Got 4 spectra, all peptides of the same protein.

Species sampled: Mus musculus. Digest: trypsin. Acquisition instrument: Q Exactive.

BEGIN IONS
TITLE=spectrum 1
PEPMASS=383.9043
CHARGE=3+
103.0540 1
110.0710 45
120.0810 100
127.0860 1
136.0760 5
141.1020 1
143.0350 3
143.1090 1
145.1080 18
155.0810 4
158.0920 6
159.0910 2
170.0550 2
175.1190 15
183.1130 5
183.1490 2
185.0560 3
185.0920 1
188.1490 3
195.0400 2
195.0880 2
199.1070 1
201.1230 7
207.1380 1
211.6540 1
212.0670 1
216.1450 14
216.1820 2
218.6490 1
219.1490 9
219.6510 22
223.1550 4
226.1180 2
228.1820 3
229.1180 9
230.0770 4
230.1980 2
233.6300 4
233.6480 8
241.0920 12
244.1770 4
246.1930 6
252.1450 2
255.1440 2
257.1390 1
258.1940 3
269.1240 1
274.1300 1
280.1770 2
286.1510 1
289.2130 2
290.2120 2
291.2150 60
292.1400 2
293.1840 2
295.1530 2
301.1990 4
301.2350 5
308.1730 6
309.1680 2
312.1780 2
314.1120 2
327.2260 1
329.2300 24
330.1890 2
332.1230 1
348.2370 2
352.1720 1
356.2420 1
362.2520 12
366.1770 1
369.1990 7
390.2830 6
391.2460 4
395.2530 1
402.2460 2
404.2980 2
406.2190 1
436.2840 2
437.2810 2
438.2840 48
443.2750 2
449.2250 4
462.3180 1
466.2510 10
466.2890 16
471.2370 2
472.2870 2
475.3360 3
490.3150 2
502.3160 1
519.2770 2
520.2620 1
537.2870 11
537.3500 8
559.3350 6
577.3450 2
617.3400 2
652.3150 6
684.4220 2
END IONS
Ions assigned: y1 +K[+144.1021] = 291.22, y2 +F = 438.28, y3 +V = 537.35, y4 +F = 684.42, b1 +[+144.1021]-A = 216.15, b2 +L = 329.23, b3 +H = 466.29, b3++ = 233.65, a1 = 188.15, a2 = 301.24, imm. H = 110.07, imm. F = 120.08, intact tag = 145.11
Putative peptide: [+144.1021]-ALHFVFK[+144.1021], 0.98

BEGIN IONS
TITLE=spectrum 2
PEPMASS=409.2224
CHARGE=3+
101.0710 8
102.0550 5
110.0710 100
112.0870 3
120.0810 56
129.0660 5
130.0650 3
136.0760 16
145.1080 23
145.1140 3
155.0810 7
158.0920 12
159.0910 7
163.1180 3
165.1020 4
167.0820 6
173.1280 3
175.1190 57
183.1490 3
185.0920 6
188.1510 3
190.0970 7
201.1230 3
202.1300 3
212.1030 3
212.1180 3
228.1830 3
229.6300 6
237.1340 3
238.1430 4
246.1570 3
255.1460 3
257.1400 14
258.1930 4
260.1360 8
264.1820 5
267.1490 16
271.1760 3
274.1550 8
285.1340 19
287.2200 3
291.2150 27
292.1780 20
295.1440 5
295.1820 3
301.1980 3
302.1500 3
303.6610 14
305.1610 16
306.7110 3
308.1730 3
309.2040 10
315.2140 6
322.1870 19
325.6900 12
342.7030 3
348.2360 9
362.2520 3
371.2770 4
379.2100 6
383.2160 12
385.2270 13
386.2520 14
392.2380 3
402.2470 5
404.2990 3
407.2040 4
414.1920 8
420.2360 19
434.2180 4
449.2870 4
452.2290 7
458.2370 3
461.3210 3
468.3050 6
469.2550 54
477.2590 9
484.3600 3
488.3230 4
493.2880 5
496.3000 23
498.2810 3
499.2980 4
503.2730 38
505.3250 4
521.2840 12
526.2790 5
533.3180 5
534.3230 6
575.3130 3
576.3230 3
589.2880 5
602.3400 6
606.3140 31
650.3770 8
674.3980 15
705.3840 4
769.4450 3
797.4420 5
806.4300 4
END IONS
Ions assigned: y1 +R = 175.12, y2 +F = 322.19, y3 +F = 469.26, y4 +H = 606.31, y4++ = 303.66, y5 +V = 705.38, y6 +T = 806.43, b1 +[+144.1021]-F = 292.18, b2 +Q = 420.24, b3 +T = 521.28, b5++ +VH = 379.21, b7++ +FF = 526.28, y1-NH3 = 158.09, y2-NH3 = 305.16, y3-NH3 = 452.23, y4-NH3 = 589.29, y4-NH3++ = 295.14, b3-H2O = 503.27, b4-H2O = 602.34, a1 = 264.18, a2 = 392.24, a3 = 493.29, internal TV-CO = 173.13, internal TV = 201.12, internal VH = 237.13, internal HF-CO = 257.14, internal HF = 285.13, imm. Q = 101.07, imm. H = 110.07, imm. R-NH3 = 112.09, imm. F = 120.08, intact tag = 145.11
Putative peptide: [+144.1021]-FQTVHFFR, 0.99

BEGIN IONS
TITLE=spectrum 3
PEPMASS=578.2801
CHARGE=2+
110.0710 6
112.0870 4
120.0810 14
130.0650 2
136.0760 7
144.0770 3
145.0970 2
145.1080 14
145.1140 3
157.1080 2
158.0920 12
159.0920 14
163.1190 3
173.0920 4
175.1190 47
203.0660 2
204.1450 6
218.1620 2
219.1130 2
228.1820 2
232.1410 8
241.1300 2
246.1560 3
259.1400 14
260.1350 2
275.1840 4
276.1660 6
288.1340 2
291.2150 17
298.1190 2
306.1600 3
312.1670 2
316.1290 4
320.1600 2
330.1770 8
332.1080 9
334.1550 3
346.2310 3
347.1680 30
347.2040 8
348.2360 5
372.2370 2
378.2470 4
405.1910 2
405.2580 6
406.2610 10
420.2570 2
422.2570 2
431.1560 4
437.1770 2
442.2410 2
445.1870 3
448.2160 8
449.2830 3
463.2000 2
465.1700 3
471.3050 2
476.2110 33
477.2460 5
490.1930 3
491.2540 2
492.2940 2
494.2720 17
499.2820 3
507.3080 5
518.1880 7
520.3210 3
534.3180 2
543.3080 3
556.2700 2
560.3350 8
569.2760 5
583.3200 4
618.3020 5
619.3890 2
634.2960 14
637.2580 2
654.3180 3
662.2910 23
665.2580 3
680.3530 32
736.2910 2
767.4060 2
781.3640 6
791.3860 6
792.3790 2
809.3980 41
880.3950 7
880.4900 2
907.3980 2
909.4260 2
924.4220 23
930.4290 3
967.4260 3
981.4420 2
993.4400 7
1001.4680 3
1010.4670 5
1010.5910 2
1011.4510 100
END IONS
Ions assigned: y1 +R = 175.12, y2 +T = 276.17, y3 +A = 347.20, y4 +F = 494.27, y5 +W = 680.35, y6 +E = 809.40, y7 +D = 924.42, b1 +[+144.1021]-S = 232.14, b2 +D = 347.17, b3 +E = 476.21, b4 +W = 662.29, b6 +FA = 880.40, b7 +T = 981.44, y1-H2O = 157.11, y1-NH3 = 158.09, y2-NH3 = 259.14, y3-NH3 = 330.18, y4-NH3 = 477.25, y6-H2O = 791.39, y7-NH3 = 907.40, a1 = 204.15, a3 = 448.22, a4 = 634.30, parent-H2O++ = 569.28, internal AT-CO = 145.10, internal AT = 173.09, internal FA = 219.11, internal EW-CO = 288.13, internal EW-H2O = 298.12, internal WF-CO = 306.16, internal EW = 316.13, internal FAT = 320.16, internal WF = 334.16, internal WFA = 405.19, internal DEW = 431.16, internal EWF-H2O = 445.19, internal EWF = 463.20, imm. R-NH3 = 112.09, imm. F = 120.08, imm. W = 159.09, intact tag = 145.11
Putative peptide: [+144.1021]-SDEWFATR, 0.99

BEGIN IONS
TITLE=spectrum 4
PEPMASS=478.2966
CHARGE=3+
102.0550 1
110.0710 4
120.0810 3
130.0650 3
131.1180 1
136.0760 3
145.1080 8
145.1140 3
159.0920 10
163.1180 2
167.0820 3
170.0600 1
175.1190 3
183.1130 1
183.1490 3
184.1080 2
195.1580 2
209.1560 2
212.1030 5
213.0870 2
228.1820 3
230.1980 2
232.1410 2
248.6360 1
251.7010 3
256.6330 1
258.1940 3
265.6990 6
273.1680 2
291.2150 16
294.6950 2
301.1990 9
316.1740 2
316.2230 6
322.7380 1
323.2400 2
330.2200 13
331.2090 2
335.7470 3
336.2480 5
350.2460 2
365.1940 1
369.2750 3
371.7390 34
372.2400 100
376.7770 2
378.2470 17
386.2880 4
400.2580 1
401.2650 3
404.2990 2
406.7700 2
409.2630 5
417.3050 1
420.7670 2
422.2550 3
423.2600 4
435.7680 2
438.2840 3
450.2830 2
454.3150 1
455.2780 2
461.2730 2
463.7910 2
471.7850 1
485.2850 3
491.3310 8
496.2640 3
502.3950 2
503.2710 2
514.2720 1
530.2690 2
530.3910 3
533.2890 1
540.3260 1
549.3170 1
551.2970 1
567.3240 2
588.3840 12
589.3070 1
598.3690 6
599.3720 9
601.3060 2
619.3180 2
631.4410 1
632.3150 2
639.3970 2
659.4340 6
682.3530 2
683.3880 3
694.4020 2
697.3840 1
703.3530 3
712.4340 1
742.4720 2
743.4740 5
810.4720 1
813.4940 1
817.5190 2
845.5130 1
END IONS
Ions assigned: y1 +K[+144.1021] = 291.22, y2 +S = 378.25, y3 +L = 491.33, y4 +P = 588.38, y4++ = 294.70, b1 +[+144.1021]-K[+144.1021] = 417.31, b1++ = 209.16, b2 +L = 530.39, b2++ = 265.70, b3 +E = 659.43, b3++ = 330.22, b4 +W = 845.51, b4++ = 423.26, b5++ +P = 471.79, a2 = 502.40, a3 = 631.44, a4 = 817.52, imm. E = 102.06, imm. W = 159.09, intact tag = 145.11
Putative peptide: [+144.1021]-K[+144.1021]LEWPLSK[+144.1021], 0.90

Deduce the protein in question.
Glyoxalase domain-containing protein 4 (Glod4, Q9CPV4).

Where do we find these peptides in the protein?
ALHFVFK (6-12), FQTVHFFR (17-24), KLEWPLSK (102-109), SDEWFATR (284-291).

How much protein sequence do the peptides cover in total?
31 of 298 residues covered (10%).